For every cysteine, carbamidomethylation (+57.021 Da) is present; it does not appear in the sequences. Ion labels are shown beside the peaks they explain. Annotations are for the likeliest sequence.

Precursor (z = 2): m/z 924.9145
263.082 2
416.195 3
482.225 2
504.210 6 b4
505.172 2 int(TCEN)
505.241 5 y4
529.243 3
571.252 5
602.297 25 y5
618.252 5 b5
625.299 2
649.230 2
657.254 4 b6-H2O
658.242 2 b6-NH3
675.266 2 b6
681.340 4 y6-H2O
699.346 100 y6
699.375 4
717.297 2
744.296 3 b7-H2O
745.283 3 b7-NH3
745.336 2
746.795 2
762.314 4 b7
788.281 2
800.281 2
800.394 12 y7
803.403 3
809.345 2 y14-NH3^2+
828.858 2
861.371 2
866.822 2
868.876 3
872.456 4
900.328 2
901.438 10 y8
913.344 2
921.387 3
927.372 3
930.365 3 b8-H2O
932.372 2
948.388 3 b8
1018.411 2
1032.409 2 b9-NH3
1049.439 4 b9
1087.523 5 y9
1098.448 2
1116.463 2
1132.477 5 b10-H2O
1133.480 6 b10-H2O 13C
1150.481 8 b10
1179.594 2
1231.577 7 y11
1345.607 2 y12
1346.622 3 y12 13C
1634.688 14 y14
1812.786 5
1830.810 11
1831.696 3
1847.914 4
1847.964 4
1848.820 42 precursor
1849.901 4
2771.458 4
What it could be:
1. LTCENGSWTTPPPTCK (very high, 99%)
Modifications: only the fixed ones
Calculated monoisotopic mass: 1847.8182 Da
Matched intensity: 75%
Bonds covered: 10 of 15
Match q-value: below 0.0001
Neutral mass: 1847.814 Da
Order not shown by the fragments: L1-T2, C3-E4, P13-K16

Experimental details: Enzyme: trypsin. The measurements were made on timsTOF Pro.